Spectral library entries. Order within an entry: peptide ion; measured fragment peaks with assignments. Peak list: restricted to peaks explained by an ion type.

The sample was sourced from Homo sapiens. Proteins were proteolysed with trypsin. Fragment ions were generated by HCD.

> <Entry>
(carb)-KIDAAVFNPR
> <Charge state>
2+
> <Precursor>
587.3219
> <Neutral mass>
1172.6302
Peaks
84.081 / 86% = imm K-NH3
86.097 / 50% = imm L/I
88.040 / 4% = imm D
101.108 / 4% = imm K
112.087 / 7% = imm R-NH3
120.081 / 16% = imm F
158.093 / 5% = y1-NH3
172.108 / 15% = b1
175.119 / 22% = y1
187.071 / 4% = internal DA
201.123 / 6% = internal ID-CO
229.118 / 9% = internal ID
242.151 / 5% = internal AAV
255.145 / 43% = y2-NH3
257.196 / 6% = a2
258.108 / 10% = internal DAA
262.119 / 2% = internal FN
267.181 / 11% = b2-H2O
268.164 / 9% = b2-NH3
272.171 / 33% = y2
285.192 / 13% = b2
300.155 / 5% = internal IDA
357.174 / 8% = internal DAAV
369.187 / 18% = y3-NH3
371.194 / 4% = internal IDAA
383.191 / 27% = b3-NH3
386.213 / 12% = y3
454.227 / 8% = b4-NH3
525.266 / 2% = b5-NH3
533.283 / 45% = y4
578.813 / 4% = parent-NH3(2+)
579.311 / 5% = parent-NH3(2+) M+1
632.350 / 50% = y5
703.387 / 62% = y6
774.424 / 86% = y7
872.432 / 4% = y8-NH3
889.451 / 100% = y8
1002.534 / 40% = y9
Match probability: 99%

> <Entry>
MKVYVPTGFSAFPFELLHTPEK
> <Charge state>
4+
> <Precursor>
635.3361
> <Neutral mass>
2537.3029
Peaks
102.055 / 7% = imm E
104.053 / 15% = imm M
110.072 / 10% = imm H
120.081 / 100% = imm F
129.102 / 47% = y1-H2O
130.087 / 6% = y1-NH3
136.075 / 36% = imm Y
147.113 / 12% = y1
260.144 / 7% = b2
288.134 / 5% = internal TGF-H2O
306.146 / 5% = internal TGF
359.210 / 4% = b3
373.208 / 18% = y3
374.170 / 9% = internal PFE
474.255 / 11% = y4
490.304 / 6% = internal KVYV
522.278 / 5% = b4
557.307 / 5% = y9(2+)
596.821 / 8% = y10-H2O(2+)
605.826 / 41% = y10(2+)
611.317 / 10% = y5
621.345 / 17% = b5
679.362 / 13% = y11(2+)
714.880 / 4% = y12(2+)
724.397 / 8% = y6
758.395 / 6% = y13(2+)
837.491 / 6% = y7
876.462 / 6% = b8
966.517 / 7% = y8
1113.593 / 6% = y9
1210.643 / 22% = y10
Match probability: 90%